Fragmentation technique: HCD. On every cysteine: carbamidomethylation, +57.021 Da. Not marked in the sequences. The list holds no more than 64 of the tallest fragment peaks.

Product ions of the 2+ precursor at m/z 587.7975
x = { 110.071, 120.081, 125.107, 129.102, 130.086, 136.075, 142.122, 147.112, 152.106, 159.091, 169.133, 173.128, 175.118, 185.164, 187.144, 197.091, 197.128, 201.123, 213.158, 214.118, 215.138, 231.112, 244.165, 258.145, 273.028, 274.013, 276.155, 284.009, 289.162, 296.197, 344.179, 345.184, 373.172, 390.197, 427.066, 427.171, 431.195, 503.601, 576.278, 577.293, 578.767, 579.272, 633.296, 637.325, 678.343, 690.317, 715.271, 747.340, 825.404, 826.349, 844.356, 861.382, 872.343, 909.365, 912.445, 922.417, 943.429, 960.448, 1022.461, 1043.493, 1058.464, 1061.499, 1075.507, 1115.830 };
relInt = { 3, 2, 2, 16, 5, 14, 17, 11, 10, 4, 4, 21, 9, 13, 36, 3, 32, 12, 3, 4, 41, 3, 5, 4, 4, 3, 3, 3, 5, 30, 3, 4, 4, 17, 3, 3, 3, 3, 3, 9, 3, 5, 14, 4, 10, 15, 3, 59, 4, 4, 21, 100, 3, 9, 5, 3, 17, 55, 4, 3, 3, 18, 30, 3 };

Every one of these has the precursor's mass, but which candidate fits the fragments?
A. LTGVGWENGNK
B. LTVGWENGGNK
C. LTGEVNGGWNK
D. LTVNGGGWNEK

D, peptide LTVNGGGWNEK. Matched b and y ions by option: 5 for A, 6 for B, 4 for C and 12 for D.

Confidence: 0.99
Peak identities: 861.38 y_8, 747.34 y_7, 960.45 y_9, 215.14 b_2, 187.14 a_2, 197.13 b_2-H2O, 296.20 b_3-H2O, 844.36 y_8-NH3, 173.13 internal-TV-CO, 1061.50 y_10, 390.20 y_3, 943.43 y_9-NH3, 129.10 y_1-H2O, 690.32 y_6, 633.30 y_5, 201.12 internal-TV, 147.11 y_1, 130.09 y_1-NH3, 159.09 immonium W, 214.12 internal-VN, 258.15 y_2-H2O, 373.17 y_3-NH3, 276.16 y_2, 431.20 y_8(2+), 576.28 y_4, 1043.49 y_10-H2O